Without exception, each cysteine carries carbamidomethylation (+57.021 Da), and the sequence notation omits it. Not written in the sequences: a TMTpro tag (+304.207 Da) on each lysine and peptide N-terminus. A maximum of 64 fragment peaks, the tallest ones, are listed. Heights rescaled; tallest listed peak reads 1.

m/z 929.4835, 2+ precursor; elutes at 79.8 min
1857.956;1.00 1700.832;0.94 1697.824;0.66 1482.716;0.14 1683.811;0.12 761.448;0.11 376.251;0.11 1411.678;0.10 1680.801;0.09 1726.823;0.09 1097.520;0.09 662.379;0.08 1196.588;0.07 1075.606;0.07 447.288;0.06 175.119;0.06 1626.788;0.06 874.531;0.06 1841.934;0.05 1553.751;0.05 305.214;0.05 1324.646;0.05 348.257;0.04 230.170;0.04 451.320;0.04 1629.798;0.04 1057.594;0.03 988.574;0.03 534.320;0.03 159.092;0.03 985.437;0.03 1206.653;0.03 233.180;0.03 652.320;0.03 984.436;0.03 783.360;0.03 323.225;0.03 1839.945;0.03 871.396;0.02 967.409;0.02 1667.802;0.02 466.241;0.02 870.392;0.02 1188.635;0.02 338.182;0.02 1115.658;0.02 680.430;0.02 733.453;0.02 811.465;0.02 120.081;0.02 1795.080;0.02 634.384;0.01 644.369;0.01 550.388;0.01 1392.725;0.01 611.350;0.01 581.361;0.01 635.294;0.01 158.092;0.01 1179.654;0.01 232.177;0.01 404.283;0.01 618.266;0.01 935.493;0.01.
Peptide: AASQVLNSMWQYR (99%)
PTMs: only the fixed ones; Molecular formula: C76[13C]7H129N21[15N]2O23S; Calculated monoisotopic mass: 1856.9528 Da; Error: -0.2 ppm; Matched intensity: 51%; Observed mass: 1856.952 Da; Residues the ladder does not order: none
Assigned peaks: [(158.092, "y1-NH3"), (159.092, "imm W"), (175.119, "y1"), (305.214, "cleaved tag"), (338.182, "y2"), (348.257, "a1"), (376.251, "b1"), (447.288, "b2"), (466.241, "y3"), (534.320, "b3"), (634.384, "a4"), (635.294, "y4-NH3"), (644.369, "b4-H2O"), (652.320, "y4"), (662.379, "b4"), (733.453, "a5"), (761.448, "b5"), (783.360, "y5"), (870.392, "y6"), (874.531, "b6"), (967.409, "y7-NH3"), (984.436, "y7"), (985.437, "y7 13C"), (988.574, "b7"), (1057.594, "b8-H2O"), (1075.606, "b8"), (1097.520, "y8"), (1188.635, "b9-H2O"), (1196.588, "y9"), (1206.653, "b9"), (1324.646, "y10"), (1392.725, "b10"), (1411.678, "y11"), (1482.716, "y12"), (1857.956, "prec")]

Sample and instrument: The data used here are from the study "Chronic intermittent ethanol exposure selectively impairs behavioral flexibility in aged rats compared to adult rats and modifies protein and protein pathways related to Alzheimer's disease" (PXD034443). organism=Rattus norvegicus. Proteins were cut into peptides with trypsin. Instrument of acquisition: Q Exactive HF.